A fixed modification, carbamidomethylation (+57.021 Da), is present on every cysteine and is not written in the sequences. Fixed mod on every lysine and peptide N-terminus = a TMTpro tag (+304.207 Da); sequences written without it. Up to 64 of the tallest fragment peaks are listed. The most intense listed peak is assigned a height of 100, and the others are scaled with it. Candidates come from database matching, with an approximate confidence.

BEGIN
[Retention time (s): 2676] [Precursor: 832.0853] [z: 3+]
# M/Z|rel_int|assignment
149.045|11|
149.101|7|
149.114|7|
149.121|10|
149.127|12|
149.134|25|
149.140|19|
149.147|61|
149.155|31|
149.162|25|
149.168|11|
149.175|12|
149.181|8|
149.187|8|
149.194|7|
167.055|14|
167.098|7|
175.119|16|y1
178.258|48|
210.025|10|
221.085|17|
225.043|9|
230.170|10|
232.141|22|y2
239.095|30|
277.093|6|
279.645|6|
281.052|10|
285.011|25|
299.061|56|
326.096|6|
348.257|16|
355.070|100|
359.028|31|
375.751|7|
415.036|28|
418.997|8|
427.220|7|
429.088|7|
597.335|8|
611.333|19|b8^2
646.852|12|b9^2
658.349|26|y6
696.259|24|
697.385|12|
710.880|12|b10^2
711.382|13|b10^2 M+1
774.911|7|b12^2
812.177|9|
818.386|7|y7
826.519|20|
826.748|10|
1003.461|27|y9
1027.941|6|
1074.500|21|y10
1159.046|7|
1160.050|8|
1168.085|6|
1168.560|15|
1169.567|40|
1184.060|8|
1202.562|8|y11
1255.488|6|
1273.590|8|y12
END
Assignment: FRGLEEGQAQAGQCPSLEGR (prob. 90%)
Calculated monoisotopic mass: 2493.2355 Da | Matched intensity: 18% | Backbone bonds with an ion: 9 of 19 | Protein: EMILIN-1 (Emilin1, Q99K41) | Location: 708-727 | Organism: Mus musculus

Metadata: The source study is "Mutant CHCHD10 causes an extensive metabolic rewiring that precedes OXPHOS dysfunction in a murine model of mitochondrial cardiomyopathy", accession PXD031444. Sample origin: Mus musculus. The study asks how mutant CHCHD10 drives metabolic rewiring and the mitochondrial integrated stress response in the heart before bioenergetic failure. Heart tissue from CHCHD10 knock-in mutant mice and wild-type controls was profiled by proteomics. Digestion of the proteins employed trypsin. Acquisition: HCD on Orbitrap Fusion Lumos.